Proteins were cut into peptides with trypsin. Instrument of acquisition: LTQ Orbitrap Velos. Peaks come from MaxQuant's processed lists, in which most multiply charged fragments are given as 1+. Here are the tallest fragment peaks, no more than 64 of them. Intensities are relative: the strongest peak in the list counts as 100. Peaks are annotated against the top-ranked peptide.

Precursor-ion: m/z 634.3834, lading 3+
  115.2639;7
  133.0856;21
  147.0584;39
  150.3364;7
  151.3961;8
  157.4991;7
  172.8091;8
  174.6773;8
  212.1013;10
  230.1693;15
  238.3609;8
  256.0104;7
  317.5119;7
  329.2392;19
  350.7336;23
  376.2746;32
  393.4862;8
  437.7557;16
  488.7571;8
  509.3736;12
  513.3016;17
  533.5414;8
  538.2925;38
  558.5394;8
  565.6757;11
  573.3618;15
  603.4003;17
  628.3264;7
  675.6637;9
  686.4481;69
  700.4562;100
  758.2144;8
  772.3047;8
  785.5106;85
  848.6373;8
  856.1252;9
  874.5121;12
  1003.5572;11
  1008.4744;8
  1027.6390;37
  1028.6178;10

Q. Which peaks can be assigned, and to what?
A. {"700.46": "y4", "785.51": "b5", "686.45": "b4", "1027.64": "b7", "376.27": "y1", "350.73": "y4(2+)", "329.24": "b1", "603.40": "y3", "437.76": "y5(2+)", "230.17": "intact tag", "573.36": "b3", "874.51": "y5", "1003.56": "y6", "212.10": "internal-PN"}

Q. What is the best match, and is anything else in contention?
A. [TMT6plex]-VPFLVLEC[Propionamide]PNLK[TMT6plex] [0.99]

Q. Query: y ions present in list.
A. y1, y3, y4, y5 and y6.

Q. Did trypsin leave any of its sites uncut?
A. No missed cleavages.